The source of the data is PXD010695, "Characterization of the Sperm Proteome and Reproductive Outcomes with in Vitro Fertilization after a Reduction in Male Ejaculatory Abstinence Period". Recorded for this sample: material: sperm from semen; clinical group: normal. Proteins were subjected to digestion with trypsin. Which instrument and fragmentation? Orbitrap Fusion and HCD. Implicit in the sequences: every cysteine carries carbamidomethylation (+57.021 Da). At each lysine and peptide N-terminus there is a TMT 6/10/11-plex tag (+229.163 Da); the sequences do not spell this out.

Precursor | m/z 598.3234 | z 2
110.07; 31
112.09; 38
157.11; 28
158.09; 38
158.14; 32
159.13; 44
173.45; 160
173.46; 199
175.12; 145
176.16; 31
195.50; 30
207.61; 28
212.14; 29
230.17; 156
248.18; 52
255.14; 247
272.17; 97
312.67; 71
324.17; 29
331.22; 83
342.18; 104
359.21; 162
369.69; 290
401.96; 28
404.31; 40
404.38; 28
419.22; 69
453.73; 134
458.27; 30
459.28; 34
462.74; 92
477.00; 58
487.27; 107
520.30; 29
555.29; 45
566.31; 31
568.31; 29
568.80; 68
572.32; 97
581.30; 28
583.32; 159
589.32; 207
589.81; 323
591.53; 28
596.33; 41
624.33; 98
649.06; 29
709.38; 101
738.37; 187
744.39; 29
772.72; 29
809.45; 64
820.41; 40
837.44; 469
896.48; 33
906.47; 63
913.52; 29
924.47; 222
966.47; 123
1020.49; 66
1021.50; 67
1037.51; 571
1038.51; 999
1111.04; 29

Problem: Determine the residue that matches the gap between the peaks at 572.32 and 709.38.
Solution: Observed difference: 137.06. Matching residue: histidine (H). Residue mass: 137.06.

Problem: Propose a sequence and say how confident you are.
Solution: {"EQHNVSPR": "almost certain"}

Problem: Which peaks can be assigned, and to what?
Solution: y1 at 175.12, y2 at 272.17, y4 at 458.27, y5 at 572.32, y6 at 709.38, b1 at 359.21, b2 at 487.27, b3 at 624.33, b4 at 738.37, b4 2+ at 369.69, b5 at 837.44, b5 2+ at 419.22, b6 at 924.47, b6 2+ at 462.74, y1-H2O at 157.11, y1-NH3 at 158.09, y2-NH3 at 255.14, y3-NH3 at 342.18, y5-NH3 at 555.29, b5-NH3 at 820.41, b6-H2O at 906.47, b6-H2O 2+ at 453.73, a1 at 331.22, a2 at 459.28, a3 at 596.33, a5 at 809.45, a6 at 896.48, p-H2O 2+ at 589.32, p-NH3 2+ at 589.81, H immonium at 110.07, R-NH3 immonium at 112.09, cleaved tag at 230.17

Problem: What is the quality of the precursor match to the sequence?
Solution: Theoretical m/z 598.3227; mass error +1.2 ppm.

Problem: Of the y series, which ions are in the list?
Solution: y1, y2, y4, y5 and y6.

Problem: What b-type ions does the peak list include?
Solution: b1, b2, b3, b4, b5 and b6.